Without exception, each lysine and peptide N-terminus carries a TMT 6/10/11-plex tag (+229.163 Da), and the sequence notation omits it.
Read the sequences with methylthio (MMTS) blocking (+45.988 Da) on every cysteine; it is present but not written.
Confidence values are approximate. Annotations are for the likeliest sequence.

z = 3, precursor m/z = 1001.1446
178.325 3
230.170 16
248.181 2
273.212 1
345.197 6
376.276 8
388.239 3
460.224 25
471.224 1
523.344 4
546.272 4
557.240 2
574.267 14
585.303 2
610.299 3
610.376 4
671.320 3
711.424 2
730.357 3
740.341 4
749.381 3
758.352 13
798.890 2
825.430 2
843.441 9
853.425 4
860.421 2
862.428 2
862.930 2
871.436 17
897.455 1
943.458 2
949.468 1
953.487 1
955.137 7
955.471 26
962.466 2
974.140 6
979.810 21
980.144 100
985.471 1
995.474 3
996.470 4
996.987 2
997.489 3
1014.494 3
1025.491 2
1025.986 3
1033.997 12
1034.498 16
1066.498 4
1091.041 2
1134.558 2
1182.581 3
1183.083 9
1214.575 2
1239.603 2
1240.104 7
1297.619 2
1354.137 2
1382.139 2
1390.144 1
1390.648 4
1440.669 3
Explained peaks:
- 376.28: y1
- 523.34: y2
- 610.38: y3
- 711.42: y4
- 860.42: y5
- 1214.58: y19 2+
- 345.20: b1
- 460.22: b2
- 574.27: b3
- 671.32: b4
- 758.35: b5
- 871.44: b6
- 749.38: b11 2+
- 862.43: b13 2+
- 962.47: b15 2+
- 943.46: y6-CH4SO
- 1014.49: y7-CH4SO
- 1440.67: y11-CH4SO
- 1182.58: y19-CH4SO 2+
- 557.24: b3-NH3
- 740.34: b5-H2O
- 853.43: b6-H2O
- 546.27: a3
- 730.36: a5
- 843.44: a6
- 979.81: parent-CH4SO 3+
- 995.47: parent-NH3 3+
- 471.22: internal PPFE
- 230.17: intact tag
- 862.93: b13 2+ M+1
- 1183.08: y19-CH4SO 2+ M+1
Possible peptides:
* DDNPSLPPFERPEAEAM[+15.9949]CTSFK, very strong
Mods: oxidation on M17 | Formula: C124[13C]8H203N29[15N]2O42S3 | Theoretical neutral mass: 3000.4073 Da | Precursor mass error: +1.6 ppm | Bond coverage: 14 of 21 | Species: Mus musculus

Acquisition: The specimen is from Mus musculus. Peptides were produced with trypsin as the protease. Source instrument: Orbitrap Fusion Lumos.